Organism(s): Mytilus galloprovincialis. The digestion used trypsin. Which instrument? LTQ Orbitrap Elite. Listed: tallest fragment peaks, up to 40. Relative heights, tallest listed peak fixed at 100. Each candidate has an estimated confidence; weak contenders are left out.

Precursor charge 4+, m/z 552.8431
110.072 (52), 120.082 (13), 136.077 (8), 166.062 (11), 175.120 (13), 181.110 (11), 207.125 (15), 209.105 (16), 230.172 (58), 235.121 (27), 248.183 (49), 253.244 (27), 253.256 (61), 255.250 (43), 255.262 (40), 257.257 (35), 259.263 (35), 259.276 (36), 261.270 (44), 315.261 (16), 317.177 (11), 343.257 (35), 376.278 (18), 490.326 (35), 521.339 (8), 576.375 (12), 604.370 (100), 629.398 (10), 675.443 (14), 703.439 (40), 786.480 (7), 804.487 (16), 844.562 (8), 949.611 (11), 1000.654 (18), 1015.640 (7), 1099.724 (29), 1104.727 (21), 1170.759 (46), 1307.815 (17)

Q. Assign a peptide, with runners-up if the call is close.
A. (+229.16)-IFNVTPHAVGVVVNK(+229.16)R
Conf.: 0.99
Lower-ranked matches: none close

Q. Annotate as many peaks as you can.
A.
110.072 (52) [imm H], 120.082 (13) [imm F], 136.077 (8) [n/a], 166.062 (11) [n/a], 175.120 (13) [y1], 181.110 (11) [int(HA-CO)], 207.125 (15) [int(PH-CO)], 209.105 (16) [int(HA)], 230.172 (58) [whole tag], 235.121 (27) [int(PH)], 248.183 (49) [n/a], 253.244 (27) [n/a], 253.256 (61) [n/a], 255.250 (43) [n/a], 255.262 (40) [n/a], 257.257 (35) [n/a], 259.263 (35) [n/a], 259.276 (36) [n/a], 261.270 (44) [n/a], 315.261 (16) [a1], 317.177 (11) [n/a], 343.257 (35) [b1], 376.278 (18) [n/a], 490.326 (35) [b2], 521.339 (8) [n/a], 576.375 (12) [a3], 604.370 (100) [b3], 629.398 (10) [y3-NH3], 675.443 (14) [a4], 703.439 (40) [b4], 786.480 (7) [b5-H2O], 804.487 (16) [b5], 844.562 (8) [y5], 949.611 (11) [n/a], 1000.654 (18) [y7], 1015.640 (7) [n/a], 1099.724 (29) [y8], 1104.727 (21) [n/a], 1170.759 (46) [y9], 1307.815 (17) [y10]

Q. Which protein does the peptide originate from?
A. Large ribosomal subunit protein eL21 (MGAL_10B025907, A0A8B6DM16), residues 64 to 79.

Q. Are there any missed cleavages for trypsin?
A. Cleavage was missed after K15, for a total of 1.

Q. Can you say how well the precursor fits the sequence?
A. The calculated m/z equals 552.8400; accordingly, the error equals +5.6 ppm.